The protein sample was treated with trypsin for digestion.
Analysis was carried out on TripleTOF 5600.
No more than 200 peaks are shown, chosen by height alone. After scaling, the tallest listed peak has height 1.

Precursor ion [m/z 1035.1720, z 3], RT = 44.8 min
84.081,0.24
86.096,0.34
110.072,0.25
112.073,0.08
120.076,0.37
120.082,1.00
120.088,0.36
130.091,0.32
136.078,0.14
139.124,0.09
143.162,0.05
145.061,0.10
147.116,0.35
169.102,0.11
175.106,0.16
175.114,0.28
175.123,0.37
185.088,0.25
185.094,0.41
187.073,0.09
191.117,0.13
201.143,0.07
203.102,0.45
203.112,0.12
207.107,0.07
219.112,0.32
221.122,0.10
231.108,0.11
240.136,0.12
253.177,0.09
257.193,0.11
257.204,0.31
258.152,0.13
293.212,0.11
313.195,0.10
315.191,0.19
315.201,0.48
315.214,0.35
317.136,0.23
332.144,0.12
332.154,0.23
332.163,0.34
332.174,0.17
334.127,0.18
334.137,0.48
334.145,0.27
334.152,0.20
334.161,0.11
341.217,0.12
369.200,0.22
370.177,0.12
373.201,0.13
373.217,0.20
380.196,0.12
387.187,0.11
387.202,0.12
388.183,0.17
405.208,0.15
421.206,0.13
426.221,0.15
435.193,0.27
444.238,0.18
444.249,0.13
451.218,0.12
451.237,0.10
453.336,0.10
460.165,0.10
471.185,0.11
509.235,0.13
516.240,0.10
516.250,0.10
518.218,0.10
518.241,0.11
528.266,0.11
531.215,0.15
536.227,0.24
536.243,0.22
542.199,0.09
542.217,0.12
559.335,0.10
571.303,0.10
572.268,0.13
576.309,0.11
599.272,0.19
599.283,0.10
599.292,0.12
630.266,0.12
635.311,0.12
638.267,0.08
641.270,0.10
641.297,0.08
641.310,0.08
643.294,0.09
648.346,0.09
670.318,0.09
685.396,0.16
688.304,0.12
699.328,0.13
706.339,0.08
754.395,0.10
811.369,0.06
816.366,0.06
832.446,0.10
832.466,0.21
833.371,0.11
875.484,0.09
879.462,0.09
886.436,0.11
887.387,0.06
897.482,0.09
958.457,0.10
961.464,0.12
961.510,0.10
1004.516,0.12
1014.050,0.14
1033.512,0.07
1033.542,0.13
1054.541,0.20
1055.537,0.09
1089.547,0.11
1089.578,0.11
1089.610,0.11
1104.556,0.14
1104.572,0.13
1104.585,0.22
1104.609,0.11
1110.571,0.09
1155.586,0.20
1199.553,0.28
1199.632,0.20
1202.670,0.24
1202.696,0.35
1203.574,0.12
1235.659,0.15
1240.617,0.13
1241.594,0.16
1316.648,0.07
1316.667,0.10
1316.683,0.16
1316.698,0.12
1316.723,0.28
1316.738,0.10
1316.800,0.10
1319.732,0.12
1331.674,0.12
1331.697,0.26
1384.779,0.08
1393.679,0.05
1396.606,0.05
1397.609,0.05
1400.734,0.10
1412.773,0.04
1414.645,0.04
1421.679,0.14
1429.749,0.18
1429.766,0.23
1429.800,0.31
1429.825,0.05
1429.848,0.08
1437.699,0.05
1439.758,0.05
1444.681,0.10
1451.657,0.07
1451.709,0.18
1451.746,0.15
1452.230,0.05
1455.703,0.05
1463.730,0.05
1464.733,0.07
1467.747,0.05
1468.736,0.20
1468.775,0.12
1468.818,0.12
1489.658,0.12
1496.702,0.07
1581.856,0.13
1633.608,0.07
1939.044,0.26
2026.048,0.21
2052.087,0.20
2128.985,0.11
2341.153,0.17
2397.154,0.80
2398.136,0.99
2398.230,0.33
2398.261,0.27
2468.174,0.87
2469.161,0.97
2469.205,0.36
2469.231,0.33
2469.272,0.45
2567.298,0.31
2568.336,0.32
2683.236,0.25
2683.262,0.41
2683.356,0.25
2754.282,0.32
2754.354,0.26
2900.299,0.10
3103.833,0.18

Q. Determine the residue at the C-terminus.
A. Lysine [K].

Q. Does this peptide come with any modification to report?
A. None to report.

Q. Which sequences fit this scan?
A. TTFADVAGSDEAVEELHEIKEFLQEPAK
P(correct): 0.99

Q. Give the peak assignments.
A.
Imm-F	120.082
y3	315.201
FAD internal	334.137
b2	203.102
b2-H2O	185.094
b3-H2O	332.163
Imm-L/I	86.096
y22	2469.231
y23	2568.336
y11	1331.697
y16	1939.044
y25	2754.354
y24	2683.356
Imm-H	110.072
Imm-K-NH3	84.081
y10	1202.670
b5	536.243
y7	832.466
y20	2341.153
y6	685.396
a2	175.106
y12-NH3	1451.746
y4	444.249
b4	421.206
EELH internal	509.235
y13	1581.856
y12	1468.775
ELH internal	380.196
b6	635.311
y9	1089.610
y8	961.510
b5-H2O	518.218
b7	706.339

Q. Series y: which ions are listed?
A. y3, y4, y6, y7, y8, y9, y10, y11, y12, y13, y16, y20, y22, y23, y24 and y25.

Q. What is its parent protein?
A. ATP-dependent zinc metalloprotease FtsH (hflB, A0A423UYG7), residues 170 to 197.